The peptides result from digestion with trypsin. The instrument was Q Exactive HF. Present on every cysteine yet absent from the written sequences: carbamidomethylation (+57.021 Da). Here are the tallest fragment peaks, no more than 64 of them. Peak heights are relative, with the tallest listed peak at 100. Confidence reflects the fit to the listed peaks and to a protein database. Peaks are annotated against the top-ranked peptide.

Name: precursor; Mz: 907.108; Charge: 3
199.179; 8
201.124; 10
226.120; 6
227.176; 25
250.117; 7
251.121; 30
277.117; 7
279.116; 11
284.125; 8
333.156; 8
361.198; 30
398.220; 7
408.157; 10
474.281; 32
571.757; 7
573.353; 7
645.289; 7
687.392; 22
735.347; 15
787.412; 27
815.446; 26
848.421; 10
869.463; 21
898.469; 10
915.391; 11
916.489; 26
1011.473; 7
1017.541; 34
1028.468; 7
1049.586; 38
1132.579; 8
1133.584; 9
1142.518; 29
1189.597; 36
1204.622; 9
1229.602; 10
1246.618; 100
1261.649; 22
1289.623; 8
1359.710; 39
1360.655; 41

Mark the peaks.
y(2) +WR at 361.198; y(3) +L at 474.281; y(4) +V at 573.353; y(5) +N at 687.392; y(6) +Q at 815.446; y(7) +T at 916.489; y(8) +T at 1017.541; y(9) +D at 1132.579; y(10) +G at 1189.597; y(11) +G at 1246.618; y(12) +I at 1359.710; b(2) +MF at 279.116; b(3) +E at 408.157; b(7) at 915.391; b(8) +L at 1028.468; b(9) +N at 1142.518; b(9)++ at 571.757; b(10)++ +F at 645.289; y(11)-NH3 at 1229.602; a(2) at 251.121; int(FE) at 277.117; int(NFA) at 333.156; y(9) isotope at 1133.584

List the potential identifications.
MFEPLHCLNFAIGGDTTQNVLWR
Estimated confidence: 99%

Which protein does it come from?
SGNH hydrolase-type esterase domain-containing protein (DPMN_194335, A0A9D4BG94), residues 57 to 79.

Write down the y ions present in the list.
y2, y3, y4, y5, y6, y7, y8, y9, y10, y11 and y12.